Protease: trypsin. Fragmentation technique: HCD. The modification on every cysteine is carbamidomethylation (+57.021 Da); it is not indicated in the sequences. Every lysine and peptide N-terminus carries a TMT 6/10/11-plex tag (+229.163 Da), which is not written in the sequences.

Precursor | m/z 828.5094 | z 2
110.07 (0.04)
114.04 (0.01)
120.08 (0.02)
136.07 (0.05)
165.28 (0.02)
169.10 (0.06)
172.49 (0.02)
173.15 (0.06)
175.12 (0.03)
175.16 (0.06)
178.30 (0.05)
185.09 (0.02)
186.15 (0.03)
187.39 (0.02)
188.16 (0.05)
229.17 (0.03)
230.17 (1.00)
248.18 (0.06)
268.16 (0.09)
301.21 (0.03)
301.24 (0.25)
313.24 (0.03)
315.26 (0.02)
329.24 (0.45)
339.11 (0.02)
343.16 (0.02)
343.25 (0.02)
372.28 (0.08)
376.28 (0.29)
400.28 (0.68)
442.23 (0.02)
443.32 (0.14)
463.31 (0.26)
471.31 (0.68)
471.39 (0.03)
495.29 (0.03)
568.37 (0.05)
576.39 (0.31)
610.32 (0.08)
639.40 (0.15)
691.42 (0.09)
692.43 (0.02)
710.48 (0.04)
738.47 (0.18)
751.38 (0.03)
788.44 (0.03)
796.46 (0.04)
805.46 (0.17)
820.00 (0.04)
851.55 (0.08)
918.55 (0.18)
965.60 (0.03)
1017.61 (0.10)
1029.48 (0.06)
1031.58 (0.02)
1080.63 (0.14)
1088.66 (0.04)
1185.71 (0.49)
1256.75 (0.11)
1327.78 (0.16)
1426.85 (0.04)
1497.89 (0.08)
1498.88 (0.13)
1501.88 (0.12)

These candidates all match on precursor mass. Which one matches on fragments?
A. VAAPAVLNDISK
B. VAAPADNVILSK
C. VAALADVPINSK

Pick A, VAAPAVLNDISK. In terms of matched b and y ions, the counts are 20 for A, 14 for B and 8 for C.

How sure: 99%
Assignments: y1 (376.28); y2 (463.31); y3 (576.39); y4 (691.42); y5 (805.46); y6 (918.55); y7 (1017.61); y8 (1088.66); y9 (1185.71); y10 (1256.75); y11 (1327.78); b1 (329.24); b2 (400.28); b3 (471.31); b4 (568.37); b5 (639.40); b6 (738.47); b7 (851.55); b8 (965.60); b9 (1080.63); y5-17 (788.44); a1 (301.24); a2 (372.28); a3 (443.32); a6 (710.48); precursor-17^2 (820.00); AP internal (169.10); PAV internal (268.16); LND internal (343.16); VLND internal (442.23); PAVLN internal (495.29); PAVLND internal (610.32); cleaved tag (230.17)